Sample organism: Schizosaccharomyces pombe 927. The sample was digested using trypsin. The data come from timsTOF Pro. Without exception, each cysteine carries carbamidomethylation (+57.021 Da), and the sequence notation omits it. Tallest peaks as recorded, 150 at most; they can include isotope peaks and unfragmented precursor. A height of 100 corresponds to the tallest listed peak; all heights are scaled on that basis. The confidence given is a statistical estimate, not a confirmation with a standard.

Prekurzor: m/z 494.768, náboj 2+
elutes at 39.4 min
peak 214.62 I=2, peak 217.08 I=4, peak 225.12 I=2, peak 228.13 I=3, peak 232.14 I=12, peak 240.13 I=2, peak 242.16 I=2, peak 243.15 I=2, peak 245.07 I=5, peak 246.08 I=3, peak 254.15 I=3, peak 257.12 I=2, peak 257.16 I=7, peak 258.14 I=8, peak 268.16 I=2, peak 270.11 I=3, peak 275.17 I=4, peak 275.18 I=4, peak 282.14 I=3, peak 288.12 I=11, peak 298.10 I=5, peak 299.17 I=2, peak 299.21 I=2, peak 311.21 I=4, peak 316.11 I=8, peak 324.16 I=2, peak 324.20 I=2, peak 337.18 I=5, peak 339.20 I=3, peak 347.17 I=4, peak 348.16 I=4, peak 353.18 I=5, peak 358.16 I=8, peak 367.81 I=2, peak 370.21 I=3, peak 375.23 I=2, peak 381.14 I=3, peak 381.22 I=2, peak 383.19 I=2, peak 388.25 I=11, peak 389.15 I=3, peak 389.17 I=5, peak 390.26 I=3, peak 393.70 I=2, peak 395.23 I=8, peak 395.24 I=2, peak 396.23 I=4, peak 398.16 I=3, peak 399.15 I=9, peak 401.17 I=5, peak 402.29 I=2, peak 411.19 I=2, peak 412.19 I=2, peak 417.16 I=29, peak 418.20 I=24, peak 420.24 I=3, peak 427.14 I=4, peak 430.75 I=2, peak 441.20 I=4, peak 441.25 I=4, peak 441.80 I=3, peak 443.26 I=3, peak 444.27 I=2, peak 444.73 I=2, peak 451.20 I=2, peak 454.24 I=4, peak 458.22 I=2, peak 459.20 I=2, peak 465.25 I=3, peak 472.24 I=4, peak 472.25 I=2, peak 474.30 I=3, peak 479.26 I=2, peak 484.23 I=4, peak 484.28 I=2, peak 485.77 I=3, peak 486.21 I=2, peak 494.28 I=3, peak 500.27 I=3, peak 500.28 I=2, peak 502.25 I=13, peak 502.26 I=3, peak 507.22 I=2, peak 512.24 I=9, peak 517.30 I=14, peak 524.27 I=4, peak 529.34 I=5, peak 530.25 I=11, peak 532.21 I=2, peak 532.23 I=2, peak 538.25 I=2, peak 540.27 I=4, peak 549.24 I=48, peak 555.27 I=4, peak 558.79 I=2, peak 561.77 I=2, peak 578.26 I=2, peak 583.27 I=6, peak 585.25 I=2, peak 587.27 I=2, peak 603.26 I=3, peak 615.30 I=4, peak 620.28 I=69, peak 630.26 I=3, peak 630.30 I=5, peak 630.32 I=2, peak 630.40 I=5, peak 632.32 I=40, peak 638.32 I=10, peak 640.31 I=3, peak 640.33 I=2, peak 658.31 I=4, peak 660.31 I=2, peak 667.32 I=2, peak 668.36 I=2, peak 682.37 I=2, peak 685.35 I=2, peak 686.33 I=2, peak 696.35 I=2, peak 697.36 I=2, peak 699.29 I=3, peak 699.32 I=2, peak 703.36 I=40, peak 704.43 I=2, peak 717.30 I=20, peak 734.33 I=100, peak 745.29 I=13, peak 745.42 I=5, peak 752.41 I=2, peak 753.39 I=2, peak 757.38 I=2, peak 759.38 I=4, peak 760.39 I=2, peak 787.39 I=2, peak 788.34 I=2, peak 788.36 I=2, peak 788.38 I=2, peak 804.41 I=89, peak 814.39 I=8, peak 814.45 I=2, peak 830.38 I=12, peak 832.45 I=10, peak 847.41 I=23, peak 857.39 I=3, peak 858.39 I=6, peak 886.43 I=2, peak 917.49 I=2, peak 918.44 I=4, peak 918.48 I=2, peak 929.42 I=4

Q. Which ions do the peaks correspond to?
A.
- y2 +QK, 275.17
- y3 +I, 388.25
- y4 +E, 517.30
- y5 +D, 632.32
- y6 +A, 703.36
- y7 +T, 804.41
- y8 +L, 917.49
- b5, 472.24
- y2-H2O, 257.16
- y2-NH3, 258.14
- y4-NH3, 500.27
- y5-NH3, 615.30
- y6-H2O, 685.35
- y6-NH3, 686.33
- y7-NH3, 787.39
- y7-H2O++, 393.70
- b4-H2O, 339.20
- b6-H2O, 583.27
- b7-H2O, 696.35
- parent-H2O++, 485.77
- internal TAD, 288.12
- internal ADE-H2O, 298.10
- internal ADE, 316.11
- internal DEI, 358.16
- internal TADE, 417.16
- y7-NH3 M+1, 788.38

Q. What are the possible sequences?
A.
- ALTADEIQK (0.99)
Probable second peptide in the scan: AALNAMADGR [z=2] - y2 232.14, y3 347.17, b4 370.21, y4 418.20, y5 549.24, y6 620.28, y7 734.33, y8 847.41, y9 918.44